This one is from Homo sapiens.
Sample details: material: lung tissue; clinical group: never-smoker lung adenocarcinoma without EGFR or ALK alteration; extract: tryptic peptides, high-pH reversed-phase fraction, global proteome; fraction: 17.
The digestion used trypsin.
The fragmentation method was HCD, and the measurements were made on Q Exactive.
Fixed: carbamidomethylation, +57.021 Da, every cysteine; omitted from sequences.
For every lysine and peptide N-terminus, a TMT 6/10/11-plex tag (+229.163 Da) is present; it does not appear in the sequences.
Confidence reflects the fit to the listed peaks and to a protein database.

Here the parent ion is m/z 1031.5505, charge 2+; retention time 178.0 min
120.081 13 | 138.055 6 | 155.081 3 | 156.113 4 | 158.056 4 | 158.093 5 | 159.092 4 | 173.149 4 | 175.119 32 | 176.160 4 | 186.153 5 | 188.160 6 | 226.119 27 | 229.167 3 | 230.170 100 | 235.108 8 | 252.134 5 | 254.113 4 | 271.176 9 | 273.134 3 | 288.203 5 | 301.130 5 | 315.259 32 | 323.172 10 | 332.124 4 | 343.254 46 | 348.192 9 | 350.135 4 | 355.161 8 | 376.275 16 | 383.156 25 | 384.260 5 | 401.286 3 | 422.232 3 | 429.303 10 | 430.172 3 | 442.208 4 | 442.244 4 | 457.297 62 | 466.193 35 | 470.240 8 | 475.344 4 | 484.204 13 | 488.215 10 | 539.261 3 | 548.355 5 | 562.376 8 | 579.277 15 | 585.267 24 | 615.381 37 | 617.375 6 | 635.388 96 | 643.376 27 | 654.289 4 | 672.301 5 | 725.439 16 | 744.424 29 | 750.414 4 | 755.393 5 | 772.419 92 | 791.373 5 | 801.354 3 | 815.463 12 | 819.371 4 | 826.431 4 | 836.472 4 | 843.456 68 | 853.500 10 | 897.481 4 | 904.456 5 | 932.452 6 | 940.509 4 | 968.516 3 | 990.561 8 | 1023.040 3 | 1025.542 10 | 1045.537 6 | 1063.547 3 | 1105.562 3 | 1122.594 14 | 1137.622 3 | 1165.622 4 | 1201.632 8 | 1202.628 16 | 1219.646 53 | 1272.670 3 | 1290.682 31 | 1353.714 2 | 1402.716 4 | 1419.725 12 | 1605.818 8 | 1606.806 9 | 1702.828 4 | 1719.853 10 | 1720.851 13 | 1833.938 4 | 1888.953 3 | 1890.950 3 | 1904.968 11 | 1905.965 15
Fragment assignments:
imm. F 120.081
int PG 155.081
y1-17 158.093
imm. W 159.092
y1 175.119
int PGA 226.119
whole tag 230.170
int SF 235.108
int PPG 252.134
y2-17 271.176
int NW-28 273.134
y2 288.203
int NW 301.130
a1 315.259
int APPG 323.172
int FDS-18 332.124
b1 343.254
int SFL 348.192
int FDS 350.135
y3-17 384.260
y3 401.286
a2 429.303
int NWE 430.172
b2 457.297
int PPGAF 470.240
int PGAFD 488.215
y4 548.355
int PPGAFD 585.267
a3 615.381
y5-18 617.375
y5 635.388
b3 643.376
a4 744.424
y6 750.414
b4-17 755.393
b4 772.419
a5 815.463
b5-17 826.431
b5 843.456
y7 897.481
b6 940.509
y8 968.516
p-17^2 1023.040
y9 1025.542
y10-17 1105.562
y10 1122.594
a9 1137.622
b9 1165.622
y11-18 1201.632
y11-17 1202.628
y11 1219.646
y12-18 1272.670
y12 1290.682
y13 1419.725
y14 1605.818
y15-17 1702.828
y15 1719.853
y15 13C 1720.851
Plausible peptides:
1. LNWEAPPGAFDSFLLR, 99%
Modified residues: only the fixed ones; Calculated monoisotopic mass: 2061.0887 Da; Precursor mass error: -1.1 ppm; Matched intensity: 77%; Precursor neutral mass: 2061.086 Da; Residues whose order the peaks leave open: none